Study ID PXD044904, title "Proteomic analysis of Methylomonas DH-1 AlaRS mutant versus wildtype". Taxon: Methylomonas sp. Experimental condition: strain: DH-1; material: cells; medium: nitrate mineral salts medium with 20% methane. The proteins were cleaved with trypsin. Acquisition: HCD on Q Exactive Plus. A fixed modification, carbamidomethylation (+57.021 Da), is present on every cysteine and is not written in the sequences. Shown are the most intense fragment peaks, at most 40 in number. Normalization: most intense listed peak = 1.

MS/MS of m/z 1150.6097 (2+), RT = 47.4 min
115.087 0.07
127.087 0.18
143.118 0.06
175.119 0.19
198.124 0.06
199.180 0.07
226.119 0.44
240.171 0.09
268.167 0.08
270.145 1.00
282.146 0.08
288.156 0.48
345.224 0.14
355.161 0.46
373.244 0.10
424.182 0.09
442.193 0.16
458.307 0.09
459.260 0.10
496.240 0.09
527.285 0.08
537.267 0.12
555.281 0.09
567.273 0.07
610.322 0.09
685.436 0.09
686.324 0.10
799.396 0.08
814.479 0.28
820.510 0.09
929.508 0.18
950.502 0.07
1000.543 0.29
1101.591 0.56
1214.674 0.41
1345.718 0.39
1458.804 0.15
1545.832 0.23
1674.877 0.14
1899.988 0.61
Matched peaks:
mz,ion
175.119,y1
198.124,PQ-CO internal
226.119,PQ internal
270.145,b3-H2O
288.156,b3
345.224,y3
355.161,PQE internal
442.193,PQES internal
458.307,y4
555.281,PQESL internal
685.436,y6
686.324,PQESLM internal
814.479,y7
929.508,y8
950.502,y17(2+)
1000.543,y9
1101.591,y10
1214.674,y11
1345.718,y12
1458.804,y13
1545.832,y14
1674.877,y15
1899.988,y17
Sequence: SSLIPQESLMLTADENIIAVR [99%]
Mods: none; Calculated mass: 2299.2093 Da; Error: -2.0 ppm; Explained intensity: 81%; Backbone bonds with an ion: 15 of 20; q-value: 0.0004; Neutral mass: 2299.205 Da; Residues whose order the peaks leave open: S1-L3, P5-Q6, N16-I17, A19-V20